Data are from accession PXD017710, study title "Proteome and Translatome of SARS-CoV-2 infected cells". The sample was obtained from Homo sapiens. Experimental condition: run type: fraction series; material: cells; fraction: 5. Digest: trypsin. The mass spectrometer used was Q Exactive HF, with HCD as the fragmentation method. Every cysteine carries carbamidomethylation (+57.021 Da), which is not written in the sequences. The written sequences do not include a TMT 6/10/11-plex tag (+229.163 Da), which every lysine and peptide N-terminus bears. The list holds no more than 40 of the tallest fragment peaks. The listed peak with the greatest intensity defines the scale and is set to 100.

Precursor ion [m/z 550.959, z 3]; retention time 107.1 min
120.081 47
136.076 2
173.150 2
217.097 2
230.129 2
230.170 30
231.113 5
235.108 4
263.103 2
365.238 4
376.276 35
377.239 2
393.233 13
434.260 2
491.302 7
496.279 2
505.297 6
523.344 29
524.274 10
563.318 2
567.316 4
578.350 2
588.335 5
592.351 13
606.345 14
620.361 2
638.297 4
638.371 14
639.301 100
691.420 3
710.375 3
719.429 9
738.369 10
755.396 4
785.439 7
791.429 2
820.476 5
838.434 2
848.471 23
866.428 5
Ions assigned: 376.276 y_1 +K; 523.344 y_2 +F; 638.371 y_3 +D; 785.439 y_4 +F; 393.233 b_1 +Y; 524.274 b_2 +M; 639.301 b_3 +D; 738.369 b_4 +V; 866.428 b_5 +Q; 620.361 y_3-18; 365.238 a_1; 496.279 a_2; 710.375 a_4; 838.434 a_5; 235.108 internal-FD-28; 263.103 internal-FD; 120.081 immonium F; 136.076 immonium Y; 230.170 tag ion
Possible peptides:
1) YMDVQFDFK	good
Modifications: only the fixed ones; Elemental formula: C72[13C]8H117N13[15N]2O20S; Calculated monoisotopic mass: 1649.8529 Da; Backbone bonds with an ion: 8 of 8; Neutral mass: 1649.855 Da; Residues whose order the peaks leave open: none
Likely also present: FGATLEIVTDK, 3+, precursor 551.33. Ions: 434.260 b_2; 491.302 y_2; 505.297 b_3; 592.351 y_3; 606.345 b_4; 691.420 y_4; 719.429 b_5; 848.471 b_6